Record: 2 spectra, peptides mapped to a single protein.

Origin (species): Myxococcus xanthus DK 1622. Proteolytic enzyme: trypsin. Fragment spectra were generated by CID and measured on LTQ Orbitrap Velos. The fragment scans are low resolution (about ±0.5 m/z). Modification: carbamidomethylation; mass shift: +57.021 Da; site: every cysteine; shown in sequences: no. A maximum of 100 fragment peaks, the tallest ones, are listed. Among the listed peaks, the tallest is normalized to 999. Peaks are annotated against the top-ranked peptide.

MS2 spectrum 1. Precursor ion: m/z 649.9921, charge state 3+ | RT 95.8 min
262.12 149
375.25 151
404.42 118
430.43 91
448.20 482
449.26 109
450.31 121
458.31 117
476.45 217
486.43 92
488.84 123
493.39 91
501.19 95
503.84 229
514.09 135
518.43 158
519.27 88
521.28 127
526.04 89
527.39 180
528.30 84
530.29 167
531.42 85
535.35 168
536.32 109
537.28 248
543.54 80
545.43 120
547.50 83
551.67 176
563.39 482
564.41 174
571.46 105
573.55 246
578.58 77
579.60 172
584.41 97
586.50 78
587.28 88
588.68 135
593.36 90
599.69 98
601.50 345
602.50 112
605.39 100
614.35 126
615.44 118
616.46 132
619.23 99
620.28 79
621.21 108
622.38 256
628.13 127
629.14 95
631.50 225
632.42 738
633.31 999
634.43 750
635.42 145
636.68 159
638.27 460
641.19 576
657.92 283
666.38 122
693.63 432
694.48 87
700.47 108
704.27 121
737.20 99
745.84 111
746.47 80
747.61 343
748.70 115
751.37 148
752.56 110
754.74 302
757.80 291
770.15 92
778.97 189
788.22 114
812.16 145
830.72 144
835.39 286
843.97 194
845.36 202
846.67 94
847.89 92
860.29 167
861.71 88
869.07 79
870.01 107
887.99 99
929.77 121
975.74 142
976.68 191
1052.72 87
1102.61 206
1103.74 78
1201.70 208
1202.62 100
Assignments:
y4	476.45
b6	530.29
y5-18	545.43
y5	563.39
y5 M+1	564.41
b12^2+	601.50
y6-18	616.46
b13^2+	657.92
b14^2+	693.63
b8	746.47
y7	747.61
y7 M+1	748.70
y8	846.67
b11	1102.61
y10	1103.74
b12	1201.70
b12 M+1	1202.62
Sequence: SADQGADTVEQVIASTLSR (firm)

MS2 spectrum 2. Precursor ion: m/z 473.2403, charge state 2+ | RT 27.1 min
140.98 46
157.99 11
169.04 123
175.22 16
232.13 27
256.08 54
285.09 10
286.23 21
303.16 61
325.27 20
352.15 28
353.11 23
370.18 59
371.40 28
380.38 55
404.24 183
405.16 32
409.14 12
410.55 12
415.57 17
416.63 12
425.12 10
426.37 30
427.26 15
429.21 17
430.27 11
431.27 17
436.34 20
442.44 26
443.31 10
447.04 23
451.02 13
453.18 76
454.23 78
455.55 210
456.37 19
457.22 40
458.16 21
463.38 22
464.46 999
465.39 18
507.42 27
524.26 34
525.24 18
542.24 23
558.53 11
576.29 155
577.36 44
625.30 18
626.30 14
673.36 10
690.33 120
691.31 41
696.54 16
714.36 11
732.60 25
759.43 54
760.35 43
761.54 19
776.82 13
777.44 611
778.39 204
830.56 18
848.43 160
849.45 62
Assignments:
b2	169.04
y2	232.13
b3	256.08
y3-17	286.23
y3	303.16
b4-18	352.15
b4	370.18
y4	404.24
y4 M+1	405.16
b5-18	453.18
b5-17	454.23
y5-18	457.22
precursor-18^2+	464.46
b6-18	524.26
b6	542.24
y6	576.29
y6 M+1	577.36
y7	690.33
y7 M+1	691.31
y8-18	759.43
y8	777.44
y8 M+1	778.39
y9	848.43
y9 M+1	849.45
Sequence: PASNTATAGR (firm)

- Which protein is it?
  MotA/TolQ/ExbB proton channel family protein (MXAN_6483, Q1CYB8).

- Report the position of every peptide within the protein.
  SADQGADTVEQVIASTLSR (99-117), PASNTATAGR (226-235).

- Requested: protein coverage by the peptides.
  29 of 240 residues (12%).